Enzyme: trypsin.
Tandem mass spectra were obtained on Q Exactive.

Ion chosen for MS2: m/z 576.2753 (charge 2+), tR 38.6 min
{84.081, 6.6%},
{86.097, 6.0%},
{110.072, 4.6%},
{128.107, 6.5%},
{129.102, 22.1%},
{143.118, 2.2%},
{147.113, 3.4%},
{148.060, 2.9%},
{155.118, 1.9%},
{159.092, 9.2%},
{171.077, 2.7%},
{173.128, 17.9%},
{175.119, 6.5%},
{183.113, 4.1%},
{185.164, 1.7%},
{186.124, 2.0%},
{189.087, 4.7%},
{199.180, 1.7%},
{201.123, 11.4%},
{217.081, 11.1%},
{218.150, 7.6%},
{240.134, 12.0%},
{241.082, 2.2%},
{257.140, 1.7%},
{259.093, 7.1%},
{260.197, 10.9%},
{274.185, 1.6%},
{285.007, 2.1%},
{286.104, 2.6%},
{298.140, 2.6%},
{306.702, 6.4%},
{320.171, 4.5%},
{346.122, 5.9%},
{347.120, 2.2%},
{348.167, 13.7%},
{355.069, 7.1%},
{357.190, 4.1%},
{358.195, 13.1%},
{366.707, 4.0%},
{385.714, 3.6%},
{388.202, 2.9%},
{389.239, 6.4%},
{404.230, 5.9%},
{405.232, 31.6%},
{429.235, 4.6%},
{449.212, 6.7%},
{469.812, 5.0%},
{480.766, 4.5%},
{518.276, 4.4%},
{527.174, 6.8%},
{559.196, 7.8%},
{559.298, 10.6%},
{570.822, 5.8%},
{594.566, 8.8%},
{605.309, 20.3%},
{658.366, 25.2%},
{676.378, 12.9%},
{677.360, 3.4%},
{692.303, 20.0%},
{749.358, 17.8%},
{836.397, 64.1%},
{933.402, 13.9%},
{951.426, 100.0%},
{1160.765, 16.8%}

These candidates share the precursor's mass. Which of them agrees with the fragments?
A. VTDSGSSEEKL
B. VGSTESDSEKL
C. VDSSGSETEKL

Option: A; peptide: VTDSGSSEEKL.

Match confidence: near certain
Identified fragments: 84.081 K-17 immonium | 86.097 L/I immonium | 173.128 a(2) | 183.113 b(2)-18 | 189.087 internal TD-28 | 201.123 b(2) | 217.081 internal TD | 241.082 internal EE-18 | 259.093 internal EE | 260.197 y(2) | 298.140 b(3)-18 | 346.122 internal SEE | 347.120 internal DSGS | 389.239 y(3) | 518.276 y(4) | 605.309 y(5) | 749.358 y(7) | 836.397 y(8) | 951.426 y(9)